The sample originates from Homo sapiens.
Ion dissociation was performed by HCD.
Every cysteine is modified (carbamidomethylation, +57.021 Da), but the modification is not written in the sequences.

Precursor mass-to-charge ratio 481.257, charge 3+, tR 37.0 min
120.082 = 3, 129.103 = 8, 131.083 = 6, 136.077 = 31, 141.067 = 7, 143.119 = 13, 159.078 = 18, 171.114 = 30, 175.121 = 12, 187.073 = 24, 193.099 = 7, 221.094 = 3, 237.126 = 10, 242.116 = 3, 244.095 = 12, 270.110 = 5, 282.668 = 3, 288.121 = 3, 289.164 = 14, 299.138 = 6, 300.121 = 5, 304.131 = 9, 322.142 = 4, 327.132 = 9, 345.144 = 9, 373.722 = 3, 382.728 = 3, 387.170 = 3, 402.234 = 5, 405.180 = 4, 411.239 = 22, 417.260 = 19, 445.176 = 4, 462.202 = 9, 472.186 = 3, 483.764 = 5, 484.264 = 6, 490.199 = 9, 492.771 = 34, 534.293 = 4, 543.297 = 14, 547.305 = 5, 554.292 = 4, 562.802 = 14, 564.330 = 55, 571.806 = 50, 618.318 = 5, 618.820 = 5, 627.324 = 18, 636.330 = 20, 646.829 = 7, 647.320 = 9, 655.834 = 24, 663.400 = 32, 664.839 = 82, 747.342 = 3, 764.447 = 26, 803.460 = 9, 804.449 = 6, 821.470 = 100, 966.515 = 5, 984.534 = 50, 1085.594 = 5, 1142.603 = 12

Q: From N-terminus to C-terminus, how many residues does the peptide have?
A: 13 residues in total.

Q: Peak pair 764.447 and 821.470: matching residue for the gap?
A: They sit 57.023 apart, and that matches glycine (G) (residue mass 57.021).

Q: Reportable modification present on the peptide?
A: No, none to report.

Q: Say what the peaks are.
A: 175.121 (y1) | 764.447 (y6) | 382.728 (y6²⁺) | 821.470 (y7) | 411.239 (y7²⁺) | 984.534 (y8) | 492.771 (y8²⁺) | 543.297 (y9²⁺) | 1142.603 (y10) | 571.806 (y10²⁺) | 636.330 (y11²⁺) | 664.839 (y12²⁺) | 171.114 (b2) | 804.449 (y7-NH3) | 534.293 (y9-H2O²⁺) | 562.802 (y10-H2O²⁺) | 627.324 (y11-H2O²⁺) | 655.834 (y12-H2O²⁺) | 143.119 (a2) | 131.083 (internal GT-CO) | 141.067 (internal GT-H2O) | 159.078 (internal GT) | 187.073 (internal GE) | 193.099 (internal YG-CO) | 221.094 (internal YG) | 244.095 (internal GEG) | 270.110 (internal EGT-H2O) | 288.121 (internal EGT) | 304.131 (internal GTY-H2O) | 322.142 (internal GTY) | 345.144 (internal GEGT) | 136.077 (imm Y)

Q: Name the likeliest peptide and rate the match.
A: IGEGTYGQVYKAR, 0.99

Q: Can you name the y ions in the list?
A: y1, y6, y7, y8, y9, y10, y11 and y12.

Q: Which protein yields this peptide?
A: Cyclin-dependent kinase 13 (CDK13, Q14004), residues 711 to 723.